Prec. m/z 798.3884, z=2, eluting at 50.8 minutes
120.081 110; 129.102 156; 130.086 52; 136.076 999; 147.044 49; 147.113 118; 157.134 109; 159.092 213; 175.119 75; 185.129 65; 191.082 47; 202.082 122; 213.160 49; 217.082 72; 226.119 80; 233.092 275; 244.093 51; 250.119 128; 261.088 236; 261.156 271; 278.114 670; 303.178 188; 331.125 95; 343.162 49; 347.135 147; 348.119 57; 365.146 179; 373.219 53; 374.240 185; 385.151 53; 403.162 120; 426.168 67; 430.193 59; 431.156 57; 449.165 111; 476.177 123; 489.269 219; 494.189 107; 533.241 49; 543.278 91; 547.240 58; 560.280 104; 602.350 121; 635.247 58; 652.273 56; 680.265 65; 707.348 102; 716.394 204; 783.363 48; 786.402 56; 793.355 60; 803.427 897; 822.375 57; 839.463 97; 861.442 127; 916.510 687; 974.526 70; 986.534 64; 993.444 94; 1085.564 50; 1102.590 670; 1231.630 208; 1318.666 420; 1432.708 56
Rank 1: YNSEWLSNLDLNK [99%]
PTMs: none | Calculated monoisotopic mass: 1594.7627 Da | Precursor error: -0.3 ppm | Explained intensity: 77% | Protein: Tyrosine--tRNA ligase (tyrS, P73141) | Location: 131-143 | Order not fixed by the main ion series: none
Peaks accounted for: 129.102 y1-H2O; 130.086 y1-NH3; 136.076 Imm-Y; 147.113 y1; 159.092 Imm-W; 202.082 NS internal; 217.082 SE internal; 250.119 a2; 261.088 b2-NH3; 261.156 y2; 278.114 b2; 331.125 NSE internal; 343.162 NLD internal; 347.135 b3-H2O; 348.119 b3-NH3; 365.146 b3; 374.240 y3; 385.151 SEW-H2O internal; 403.162 SEW internal; 430.193 SNLD internal; 476.177 b4-H2O; 489.269 y4; 494.189 b4; 602.350 y5; 652.273 a5; 680.265 b5; 716.394 y6; 786.402 y7-NH3; 793.355 b6; 803.427 y7; 916.510 y8; 1085.564 y9-NH3; 1102.590 y9; 1231.630 y10; 1318.666 y11; 1432.708 y12

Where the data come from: Sample origin: Synechocystis sp. PCC 6803 substr. GT-I. The sample: strain: PCC 6803 substrain GT-I; material: cells; medium: BG-11; setting: turbidostat photobioreactor, artificial day-night light regime, 7% CO2. Digestion protease: trypsin. Data were collected with HCD fragmentation on Q Exactive HF.